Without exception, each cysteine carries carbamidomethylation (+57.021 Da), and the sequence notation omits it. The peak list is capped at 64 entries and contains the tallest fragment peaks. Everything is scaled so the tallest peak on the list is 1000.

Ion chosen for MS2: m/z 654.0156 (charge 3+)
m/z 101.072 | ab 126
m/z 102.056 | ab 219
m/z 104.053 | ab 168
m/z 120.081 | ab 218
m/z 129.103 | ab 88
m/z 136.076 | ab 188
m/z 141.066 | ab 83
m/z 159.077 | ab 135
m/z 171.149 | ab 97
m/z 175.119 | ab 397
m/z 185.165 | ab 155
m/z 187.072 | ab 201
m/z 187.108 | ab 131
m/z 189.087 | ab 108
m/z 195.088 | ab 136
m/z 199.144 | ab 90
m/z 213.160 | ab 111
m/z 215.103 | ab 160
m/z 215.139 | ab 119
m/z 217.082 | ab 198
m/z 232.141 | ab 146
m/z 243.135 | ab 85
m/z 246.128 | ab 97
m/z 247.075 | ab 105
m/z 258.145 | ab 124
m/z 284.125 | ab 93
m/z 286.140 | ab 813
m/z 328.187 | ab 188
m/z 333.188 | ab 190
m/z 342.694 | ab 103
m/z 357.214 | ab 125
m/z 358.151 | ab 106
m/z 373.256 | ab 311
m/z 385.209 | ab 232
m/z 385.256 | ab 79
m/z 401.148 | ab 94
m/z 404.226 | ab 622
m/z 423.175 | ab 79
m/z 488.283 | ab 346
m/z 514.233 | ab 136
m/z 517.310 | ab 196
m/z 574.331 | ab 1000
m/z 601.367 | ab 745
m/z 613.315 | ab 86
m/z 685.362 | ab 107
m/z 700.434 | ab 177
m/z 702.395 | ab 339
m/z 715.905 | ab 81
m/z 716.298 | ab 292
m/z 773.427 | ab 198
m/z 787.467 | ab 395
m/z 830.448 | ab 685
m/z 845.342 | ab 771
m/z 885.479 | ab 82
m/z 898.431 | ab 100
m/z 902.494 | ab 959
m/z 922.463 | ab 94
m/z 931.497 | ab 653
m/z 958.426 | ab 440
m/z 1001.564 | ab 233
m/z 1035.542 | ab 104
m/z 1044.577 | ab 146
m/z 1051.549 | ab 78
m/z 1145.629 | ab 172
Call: ADVVLDMATLTGAQGIATGR
Est. probability: 90%
Modified residues: none; Molecular formula: C82H142N24O29S; Share of listed intensity explained: 54%; Bond coverage: 16 of 19; Protein match: Probable aminopeptidase NPEPL1 (LOC116306163, A0A6P8IY42); Position in protein: 356-375; Precursor neutral mass: 1959.025 Da; Order not shown by the fragments: A1-D2, L5-D6, M7-A8
Interpreted peaks: 574.331 (y6); 286.140 (b3); 830.448 (y9); 931.497 (y10); 404.226 (y4); 175.119 (y1); 702.395 (y7); 385.209 (b4); 187.072 (b2); 773.427 (y8); 517.310 (y5); 333.188 (y3); 328.187 (VLD internal); 1145.629 (y12); 104.053 (M immonium); 215.103 (DV internal); 185.165 (VL-CO internal); 232.141 (y2); 1044.577 (y11); 159.077 (a2); 187.108 (DV-CO internal); 101.072 (Q immonium); 357.214 (a4); 258.145 (a3); 215.139 (TL internal); 213.160 (VL internal); 685.362 (y7-NH3); 247.075 (DM internal); 342.694 (y7-H2O^2); 898.431 (b9-H2O); 171.149 (VV-CO internal); 199.144 (VV internal); 613.315 (b6)
Another precursor seems to contribute: GHYTEGAELVDSVLDVVR/3 at m/z 653.67, with 195.088 (b2); 358.151 (b3); 373.256 (y3); 488.283 (y4); 601.367 (y5); 700.434 (y6); 716.298 (b7); 787.467 (y7); 845.342 (b8); 902.494 (y8); 958.426 (b9); 1001.564 (y9)

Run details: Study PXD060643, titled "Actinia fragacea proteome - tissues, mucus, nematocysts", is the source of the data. Sample: Actinia fragacea. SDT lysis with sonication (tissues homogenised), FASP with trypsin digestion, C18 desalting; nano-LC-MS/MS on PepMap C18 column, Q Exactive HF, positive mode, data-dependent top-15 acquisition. Conditions of this sample: extract: SDT buffer protein extract, trypsin digest. Proteins were proteolysed with trypsin. These are HCD spectra acquired on Q Exactive HF.